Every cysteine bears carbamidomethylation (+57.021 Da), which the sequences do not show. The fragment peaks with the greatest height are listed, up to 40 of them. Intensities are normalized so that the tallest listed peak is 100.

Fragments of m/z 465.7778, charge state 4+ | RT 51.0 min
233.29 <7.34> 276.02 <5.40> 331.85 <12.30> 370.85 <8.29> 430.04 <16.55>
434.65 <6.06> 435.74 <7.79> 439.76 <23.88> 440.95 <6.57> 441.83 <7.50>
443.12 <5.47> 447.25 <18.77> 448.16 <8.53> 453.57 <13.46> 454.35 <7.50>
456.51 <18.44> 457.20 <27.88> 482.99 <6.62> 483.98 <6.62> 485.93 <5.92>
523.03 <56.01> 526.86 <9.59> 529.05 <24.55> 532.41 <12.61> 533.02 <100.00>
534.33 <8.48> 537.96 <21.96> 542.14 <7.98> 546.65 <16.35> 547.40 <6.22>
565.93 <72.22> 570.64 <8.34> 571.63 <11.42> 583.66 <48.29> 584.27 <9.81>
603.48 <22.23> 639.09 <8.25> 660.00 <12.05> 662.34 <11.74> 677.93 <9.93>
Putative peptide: FQEHIIQAPK(+6.02)PVEAIK(+6.02)
How sure: confident, 99%
Runners-up: none
Mods: a heavy SILAC label on K10 and a heavy SILAC label on K16
From protein: Cysteine and histidine-rich domain-containing protein 1 (Chordc1, Q9D1P4)
Species: Mus musculus
Residues the ladder does not order: F1-Q2, E3-H4, I6-Q7, P11-K16
Peak assignments:
533.02	b_9++
603.48	y_11++
447.25	y_8++
331.85	y_6++
660.00	y_12++
662.34	y_6+
542.14	b_4+
482.99	y_9++
276.02	b_2+

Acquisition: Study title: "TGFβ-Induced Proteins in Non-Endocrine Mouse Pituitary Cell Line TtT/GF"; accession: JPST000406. Material from Mus musculus was analysed. The sample: strain: TtT/GF; material: cultured cells; silac mix: vehicle (light) and SB431542 TGFβ receptor I inhibitor (heavy); fraction: fraction 14. The digesting enzyme was trypsin. Mass spectrometer used: LTQ Orbitrap. Expect fragment mass errors of up to 0.5 m/z.